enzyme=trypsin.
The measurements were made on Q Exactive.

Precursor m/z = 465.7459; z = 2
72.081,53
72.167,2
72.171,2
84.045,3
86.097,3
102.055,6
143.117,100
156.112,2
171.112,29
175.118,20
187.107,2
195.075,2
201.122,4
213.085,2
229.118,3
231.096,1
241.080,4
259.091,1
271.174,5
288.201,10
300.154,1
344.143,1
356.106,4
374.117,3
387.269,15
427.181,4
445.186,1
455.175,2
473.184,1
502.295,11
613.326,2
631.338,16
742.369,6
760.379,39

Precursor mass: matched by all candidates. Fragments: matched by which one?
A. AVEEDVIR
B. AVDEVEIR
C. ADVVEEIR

Best fit: A

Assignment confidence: almost certain
Fragment assignments:
ion	m/z
Imm-V	72.081
Imm-E-H2O	84.045
Imm-L/I	86.097
Imm-E	102.055
a2	143.117
b2	171.112
y1	175.118
internal VE-CO	201.122
internal VE	229.118
internal EE-CO	231.096
internal EE-H2O	241.080
internal EE	259.091
y2-NH3	271.174
y2	288.201
b3	300.154
internal EDV	344.143
internal EED-H2O	356.106
internal EED	374.117
y3	387.269
internal VEED	473.184
y4	502.295
y5-H2O	613.326
y5	631.338
y6-H2O	742.369
y6	760.379